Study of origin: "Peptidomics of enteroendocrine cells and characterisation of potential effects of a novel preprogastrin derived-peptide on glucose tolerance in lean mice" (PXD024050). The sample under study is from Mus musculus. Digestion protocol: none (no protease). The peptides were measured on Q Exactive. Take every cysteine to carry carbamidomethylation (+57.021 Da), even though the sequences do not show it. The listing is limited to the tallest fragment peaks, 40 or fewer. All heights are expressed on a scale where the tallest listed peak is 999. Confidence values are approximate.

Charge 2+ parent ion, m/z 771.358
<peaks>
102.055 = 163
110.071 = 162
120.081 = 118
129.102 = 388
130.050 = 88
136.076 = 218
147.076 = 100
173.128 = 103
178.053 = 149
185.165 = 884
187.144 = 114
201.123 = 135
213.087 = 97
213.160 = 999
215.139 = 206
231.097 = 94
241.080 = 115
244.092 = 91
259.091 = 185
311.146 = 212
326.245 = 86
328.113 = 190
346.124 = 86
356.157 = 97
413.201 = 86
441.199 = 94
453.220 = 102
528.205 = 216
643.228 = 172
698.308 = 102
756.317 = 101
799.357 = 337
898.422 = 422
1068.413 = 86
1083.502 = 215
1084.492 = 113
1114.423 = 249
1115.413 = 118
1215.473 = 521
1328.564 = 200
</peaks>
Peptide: EESLGQVTDQVEAH - high
Modified residues: none | Intensity explained: 28% | Backbone bonds with an ion: 7 of 13 | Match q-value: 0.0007 | Taxon: Mus musculus | Observed mass: 1540.701 Da
Ions assigned:
102.055	a1+
110.071	immonium H
231.097	a2+
241.080	b2-H2O+
259.091	b2+
328.113	b3-H2O+
346.124	b3+
356.157	y3+
441.199	b4-H2O+
698.308	y6+
799.357	y7+
898.422	y8+
1083.502	y10+